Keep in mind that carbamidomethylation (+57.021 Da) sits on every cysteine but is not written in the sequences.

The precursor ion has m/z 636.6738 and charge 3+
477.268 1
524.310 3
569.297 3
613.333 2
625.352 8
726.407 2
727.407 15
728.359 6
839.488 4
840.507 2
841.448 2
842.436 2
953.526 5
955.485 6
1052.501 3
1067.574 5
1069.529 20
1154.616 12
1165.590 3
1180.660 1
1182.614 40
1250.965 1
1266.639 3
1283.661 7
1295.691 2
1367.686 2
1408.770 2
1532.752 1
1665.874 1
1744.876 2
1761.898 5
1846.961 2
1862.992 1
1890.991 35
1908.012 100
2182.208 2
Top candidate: NKQELDINNITTYK[hydroxyisobutyryl]K
Match confidence: 90%
Chemical formula: C83H138N22O29; Theoretical neutral mass: 1907.0000 Da; Share of listed intensity explained: 79%; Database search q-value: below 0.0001; Species: Mus musculus; Precursor neutral mass: 1907.000 Da; Order not fixed by the main ion series: N1-K2, Q3-E4, Y13-K14
Fragment matches:
524.310: y3
625.352: y4
726.407: y5
839.488: y6
953.526: y7
477.268: y7++
1067.574: y8
1180.660: y9
1295.691: y10
1408.770: y11
1665.874: y13
613.333: b5
728.359: b6
841.448: b7
955.485: b8
1069.529: b9
1182.614: b10
1283.661: b11
1761.898: b14
1052.501: b9-NH3
1165.590: b10-NH3
1266.639: b11-NH3
1367.686: b12-NH3
1744.876: b14-NH3
1154.616: a10
1908.012: parent

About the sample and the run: This one is from Mus musculus. Recorded for this sample: material: kidney. Protease used: trypsin. The peptides were measured on timsTOF Pro. Fragment peaks have been charge-reduced to 1+ wherever their charge could be determined.